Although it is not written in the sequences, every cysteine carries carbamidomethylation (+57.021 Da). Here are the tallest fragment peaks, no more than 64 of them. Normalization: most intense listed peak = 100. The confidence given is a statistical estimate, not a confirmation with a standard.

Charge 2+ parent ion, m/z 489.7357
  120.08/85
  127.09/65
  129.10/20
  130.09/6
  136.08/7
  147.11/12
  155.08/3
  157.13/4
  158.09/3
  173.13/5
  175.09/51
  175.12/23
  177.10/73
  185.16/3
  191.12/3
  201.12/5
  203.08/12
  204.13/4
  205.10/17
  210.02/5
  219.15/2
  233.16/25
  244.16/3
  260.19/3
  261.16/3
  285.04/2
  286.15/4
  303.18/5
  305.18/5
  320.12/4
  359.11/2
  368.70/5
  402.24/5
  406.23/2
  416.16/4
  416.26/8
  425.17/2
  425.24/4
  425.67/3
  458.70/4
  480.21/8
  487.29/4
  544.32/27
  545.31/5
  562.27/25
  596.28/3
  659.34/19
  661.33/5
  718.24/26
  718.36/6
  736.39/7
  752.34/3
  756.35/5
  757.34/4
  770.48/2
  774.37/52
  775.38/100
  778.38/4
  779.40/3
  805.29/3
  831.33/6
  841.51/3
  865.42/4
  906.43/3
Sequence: GFDDGAIQR - secure, 99%
Formula: C41H63N13O15; Error: +0.2 ppm; Matched intensity: 40%; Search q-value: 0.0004; From protein: CNH domain-containing protein (CELE_F01G4.4, I2HAE5); Protein positions: 299-307; Observed mass: 977.457 Da
Explained peaks:
ion	m/z
immonium F	120.08
a2	177.10
y7	774.37
y5	544.32
y1	175.12
y6	659.34
b2	205.10
y3	416.26
y2	303.18
y7-H2O	756.35
y4	487.29
y2-NH3	286.15
y7-NH3	757.34
b3	320.12
y1-NH3	158.09
int DDGA	359.11

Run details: The specimen is from Caenorhabditis elegans. The digesting enzyme was trypsin. Instrument: Orbitrap Exploris 480, HCD.